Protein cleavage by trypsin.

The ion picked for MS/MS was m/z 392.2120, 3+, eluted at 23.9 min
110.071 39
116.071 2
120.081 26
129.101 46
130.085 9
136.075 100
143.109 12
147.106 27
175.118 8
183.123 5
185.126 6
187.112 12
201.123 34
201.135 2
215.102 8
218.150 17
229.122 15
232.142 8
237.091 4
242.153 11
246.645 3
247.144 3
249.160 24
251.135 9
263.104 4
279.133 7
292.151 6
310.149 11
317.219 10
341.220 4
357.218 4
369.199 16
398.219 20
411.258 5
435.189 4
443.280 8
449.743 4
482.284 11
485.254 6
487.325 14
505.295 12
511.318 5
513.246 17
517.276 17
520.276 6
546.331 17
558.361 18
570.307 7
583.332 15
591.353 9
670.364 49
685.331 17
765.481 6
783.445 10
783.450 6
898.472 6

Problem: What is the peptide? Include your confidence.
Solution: YLDLSTLHGR
Confidence: very likely, 90%
Other contenders: YLDLSTIHGR [long shot, 10%]

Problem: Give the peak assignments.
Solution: {"Y immonium": 136.08, "y6": 670.36, "H immonium": 110.07, "a2": 249.16, "y3": 369.20, "y5": 583.33, "y4": 482.28, "y7": 783.45, "y1": 175.12, "y2": 232.14, "y8": 898.47, "y8^2+": 449.74}

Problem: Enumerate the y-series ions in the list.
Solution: y1, y2, y3, y4, y5, y6, y7 and y8.